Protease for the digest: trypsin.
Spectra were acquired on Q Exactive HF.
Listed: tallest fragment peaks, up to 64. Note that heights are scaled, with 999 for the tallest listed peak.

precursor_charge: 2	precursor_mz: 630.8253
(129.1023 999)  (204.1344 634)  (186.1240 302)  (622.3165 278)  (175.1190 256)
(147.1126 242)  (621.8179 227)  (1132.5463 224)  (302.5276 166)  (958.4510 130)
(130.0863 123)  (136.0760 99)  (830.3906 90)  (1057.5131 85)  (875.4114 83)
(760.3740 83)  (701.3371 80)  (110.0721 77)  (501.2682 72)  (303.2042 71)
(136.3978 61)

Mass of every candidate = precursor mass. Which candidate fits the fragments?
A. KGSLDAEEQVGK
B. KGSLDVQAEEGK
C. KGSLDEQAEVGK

The answer is KGSLDAEEQVGK, option A. Looking at matched b and y ions, we get 12 for A, 8 for B and 10 for C.

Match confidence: 99%
Interpreted peaks: y1-H2O 129.1023 | y1-NH3 130.0863 | y1 147.1126 | b2 186.1240 | y2 204.1344 | y3 303.2042 | b5 501.2682 | precursor-H2O++ 621.8179 | precursor-NH3++ 622.3165 | b7 701.3371 | y7 760.3740 | b8 830.3906 | y8 875.4114 | b9 958.4510 | b10 1057.5131 | y11 1132.5463